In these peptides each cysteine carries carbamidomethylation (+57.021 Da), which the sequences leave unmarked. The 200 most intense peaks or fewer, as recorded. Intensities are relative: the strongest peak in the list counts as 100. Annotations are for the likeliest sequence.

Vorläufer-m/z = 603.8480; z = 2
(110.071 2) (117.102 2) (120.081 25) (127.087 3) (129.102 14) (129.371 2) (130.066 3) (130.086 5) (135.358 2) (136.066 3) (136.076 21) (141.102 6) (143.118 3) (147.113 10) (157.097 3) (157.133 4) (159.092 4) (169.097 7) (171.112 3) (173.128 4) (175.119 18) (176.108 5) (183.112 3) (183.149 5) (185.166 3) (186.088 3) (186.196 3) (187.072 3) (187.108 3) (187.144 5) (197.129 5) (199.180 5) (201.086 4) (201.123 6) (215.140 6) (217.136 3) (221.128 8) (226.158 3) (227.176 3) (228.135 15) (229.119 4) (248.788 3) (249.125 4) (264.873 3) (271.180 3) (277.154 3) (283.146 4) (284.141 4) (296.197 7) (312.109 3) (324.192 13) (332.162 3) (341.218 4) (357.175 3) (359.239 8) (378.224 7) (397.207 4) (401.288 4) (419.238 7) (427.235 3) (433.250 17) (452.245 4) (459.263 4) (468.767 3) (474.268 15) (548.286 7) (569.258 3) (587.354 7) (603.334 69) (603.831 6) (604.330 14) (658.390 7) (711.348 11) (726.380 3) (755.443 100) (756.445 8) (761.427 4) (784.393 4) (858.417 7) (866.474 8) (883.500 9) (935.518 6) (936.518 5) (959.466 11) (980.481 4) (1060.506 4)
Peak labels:
175.119 → y1
359.239 → y3
474.268 → y4
587.354 → y5
658.390 → y6
755.443 → y7
378.224 → y7^2
883.500 → y8
324.192 → b3
452.245 → b4
866.474 → y8-17
433.250 → y8-18^2
197.129 → a2
296.197 → a3
141.102 → internal-PA-28
169.097 → internal-PA
201.123 → internal-ID-28
228.135 → internal-VQ
229.119 → internal-ID
341.218 → internal-LVQ
397.207 → internal-PAID
756.445 → y7 M+1
Peptide: [Gln->pyro-Glu]-QLVQPAIDLAR 99%
Monoisotopic mass: 1205.6768 Da | Error: +3.8 ppm | Bond coverage: 7 of 10 | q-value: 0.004 | Measured neutral mass: 1205.681 Da

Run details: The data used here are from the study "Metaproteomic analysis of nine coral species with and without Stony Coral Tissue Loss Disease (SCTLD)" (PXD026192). Recorded for this sample: organism: Colpophyllia natans; material: coral nubbin (tissue with skeleton). Proteolytic enzyme: trypsin. Mass spectrometer: Orbitrap Fusion Lumos.